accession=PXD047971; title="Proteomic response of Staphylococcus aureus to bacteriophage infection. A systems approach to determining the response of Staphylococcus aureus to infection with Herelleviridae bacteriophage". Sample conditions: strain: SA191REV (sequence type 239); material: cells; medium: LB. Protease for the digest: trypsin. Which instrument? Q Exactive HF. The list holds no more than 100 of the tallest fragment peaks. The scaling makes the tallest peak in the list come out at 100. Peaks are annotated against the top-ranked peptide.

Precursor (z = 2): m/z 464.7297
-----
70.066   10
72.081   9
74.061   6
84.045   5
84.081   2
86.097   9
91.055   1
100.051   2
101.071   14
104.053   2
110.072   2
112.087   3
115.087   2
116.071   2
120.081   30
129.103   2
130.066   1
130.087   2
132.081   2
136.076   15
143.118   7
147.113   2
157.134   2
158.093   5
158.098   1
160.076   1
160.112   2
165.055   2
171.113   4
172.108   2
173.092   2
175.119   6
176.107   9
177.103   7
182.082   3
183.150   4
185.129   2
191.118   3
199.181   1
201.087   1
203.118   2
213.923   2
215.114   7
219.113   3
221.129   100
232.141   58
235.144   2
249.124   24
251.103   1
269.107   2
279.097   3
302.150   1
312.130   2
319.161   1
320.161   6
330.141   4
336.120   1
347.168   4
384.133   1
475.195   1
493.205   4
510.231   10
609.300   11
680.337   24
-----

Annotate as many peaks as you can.
a2 221.13, y2 232.14, imm(F) 120.08, b2 249.12, y6 680.34, imm(Y) 136.08, y5 609.30, y4 510.23, imm(V) 72.08, internal AV-CO 143.12, y2-NH3 215.11, y1 175.12, a1 74.06, b3 320.16, y1-NH3 158.09, y3-NH3 330.14, y4-NH3 493.21, internal AV 171.11, y3 347.17, internal FA-CO 191.12, imm(R-NH3) 112.09, internal FA 219.11, internal YD 279.10, internal YD-CO 251.10, b3-H2O 302.15, internal YDG 336.12

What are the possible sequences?
TFAVYDGR (0.99)